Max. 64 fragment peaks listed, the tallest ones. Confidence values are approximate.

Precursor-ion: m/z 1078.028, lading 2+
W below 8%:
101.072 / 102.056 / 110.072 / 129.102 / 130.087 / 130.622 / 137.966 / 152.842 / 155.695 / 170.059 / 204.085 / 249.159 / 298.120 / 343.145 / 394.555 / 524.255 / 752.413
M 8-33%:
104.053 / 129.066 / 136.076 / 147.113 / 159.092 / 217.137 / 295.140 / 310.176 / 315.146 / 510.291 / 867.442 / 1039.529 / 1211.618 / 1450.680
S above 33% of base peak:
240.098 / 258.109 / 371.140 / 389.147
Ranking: {"EQMIWQQTATADELSIYK": 0.99}
PTMs: none
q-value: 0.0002
Source protein: Outer membrane efflux protein (HMPREF9195_01034, A0AA87TF86)
Location: 410-427
Observed mass: 2154.041 Da
Identified fragments: 147.113 (y1), 310.176 (y2), 510.291 (y4), 752.413 (y6), 867.442 (y7), 1039.529 (y9), 1211.618 (y11), 258.109 (b2), 389.147 (b3), 129.102 (y1-H2O), 130.087 (y1-NH3), 240.098 (b2-H2O), 371.140 (b3-H2O), 102.056 (a1), 315.146 (internal WQ), 101.072 (immonium Q), 104.053 (immonium M), 136.076 (immonium Y), 159.092 (immonium W)

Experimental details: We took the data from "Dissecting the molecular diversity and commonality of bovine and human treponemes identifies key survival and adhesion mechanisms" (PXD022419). Conditions of this sample: material: cell pellet. Proteins were cut into peptides with trypsin. Instrument | Q Exactive.